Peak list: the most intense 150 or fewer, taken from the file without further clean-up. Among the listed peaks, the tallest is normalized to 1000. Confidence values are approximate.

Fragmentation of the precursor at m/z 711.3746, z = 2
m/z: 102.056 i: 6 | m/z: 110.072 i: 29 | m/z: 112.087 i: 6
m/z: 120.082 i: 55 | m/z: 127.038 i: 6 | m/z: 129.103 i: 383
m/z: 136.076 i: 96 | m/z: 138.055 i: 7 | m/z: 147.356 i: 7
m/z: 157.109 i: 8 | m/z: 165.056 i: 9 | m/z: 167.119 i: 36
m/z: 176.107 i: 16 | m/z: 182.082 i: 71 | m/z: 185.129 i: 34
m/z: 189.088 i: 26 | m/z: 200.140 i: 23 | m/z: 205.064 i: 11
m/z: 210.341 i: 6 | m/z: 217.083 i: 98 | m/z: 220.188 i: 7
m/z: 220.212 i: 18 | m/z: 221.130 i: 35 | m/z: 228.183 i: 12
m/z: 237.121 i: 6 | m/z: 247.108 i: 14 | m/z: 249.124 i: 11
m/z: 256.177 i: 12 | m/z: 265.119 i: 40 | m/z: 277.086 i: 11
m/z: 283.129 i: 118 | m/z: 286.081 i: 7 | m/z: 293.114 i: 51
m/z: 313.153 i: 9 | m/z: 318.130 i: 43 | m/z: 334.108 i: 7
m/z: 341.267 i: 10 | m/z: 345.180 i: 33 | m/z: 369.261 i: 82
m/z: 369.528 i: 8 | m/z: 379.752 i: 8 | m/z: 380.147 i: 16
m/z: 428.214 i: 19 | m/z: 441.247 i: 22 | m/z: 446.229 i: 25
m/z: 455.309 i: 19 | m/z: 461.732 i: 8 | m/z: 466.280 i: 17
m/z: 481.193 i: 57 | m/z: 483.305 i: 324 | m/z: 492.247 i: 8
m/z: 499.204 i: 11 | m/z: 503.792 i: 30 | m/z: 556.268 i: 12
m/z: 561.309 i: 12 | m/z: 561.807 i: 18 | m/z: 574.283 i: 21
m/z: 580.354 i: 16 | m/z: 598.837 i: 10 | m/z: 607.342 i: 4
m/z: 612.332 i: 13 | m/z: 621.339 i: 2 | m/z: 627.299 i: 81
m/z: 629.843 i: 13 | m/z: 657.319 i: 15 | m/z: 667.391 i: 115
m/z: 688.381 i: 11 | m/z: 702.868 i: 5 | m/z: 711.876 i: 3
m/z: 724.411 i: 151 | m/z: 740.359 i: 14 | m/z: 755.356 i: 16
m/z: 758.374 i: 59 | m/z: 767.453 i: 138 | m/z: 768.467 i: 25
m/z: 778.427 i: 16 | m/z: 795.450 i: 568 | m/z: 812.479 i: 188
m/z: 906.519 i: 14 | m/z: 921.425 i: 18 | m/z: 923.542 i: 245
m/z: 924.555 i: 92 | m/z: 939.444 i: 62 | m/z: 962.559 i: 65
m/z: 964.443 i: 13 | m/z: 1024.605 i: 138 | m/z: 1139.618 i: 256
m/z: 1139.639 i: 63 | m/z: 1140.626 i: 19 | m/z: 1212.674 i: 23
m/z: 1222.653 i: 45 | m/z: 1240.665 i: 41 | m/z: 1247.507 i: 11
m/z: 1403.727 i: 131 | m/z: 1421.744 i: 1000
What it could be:
1. RVLNPSGAKTDTY, 99%
Monoisotopic mass: 1420.7310 Da; Mass error: +2.5 ppm; Cleavages seen: 10 of 12; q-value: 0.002; Taxon: Homo sapiens
Peaks accounted for:
  112.087 R-NH3 immonium
  136.076 Y immonium
  182.082 y1+
  189.088 int(TD-CO)
  200.140 int(AK)
  217.083 int(TD)
  228.183 a2+
  256.177 b2+
  265.119 y2-H2O+
  283.129 y2+
  313.153 int(PSGA)
  318.130 int(TDT)
  341.267 a3+
  345.180 int(KTD)
  369.261 b3+
  380.147 y3-H2O+
  441.247 int(PSGAK)
  446.229 int(KTDT)
  455.309 a4+
  466.280 b4-NH3+
  481.193 y4-H2O+
  483.305 b4+
  499.204 y4+
  503.792 b10-H2O++
  561.309 b11-H2O++
  580.354 b5+
  627.299 y5+
  667.391 b6+
  724.411 b7+
  755.356 y7+
  767.453 a8+
  778.427 b8-NH3+
  795.450 b8+
  906.519 b9-NH3+
  921.425 y9-H2O+
  923.542 b9+
  939.444 y9+
  1139.618 b11+
  1140.626 b11+ isotope
  1212.674 a12+
  1222.653 b12-H2O+
  1240.665 b12+
  1421.744 prec+

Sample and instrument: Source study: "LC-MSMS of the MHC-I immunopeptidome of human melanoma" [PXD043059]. The sample comes from Homo sapiens. Digestion: none; peptides measured without protease treatment. The experiment used orbitrap as its mass spectrometer.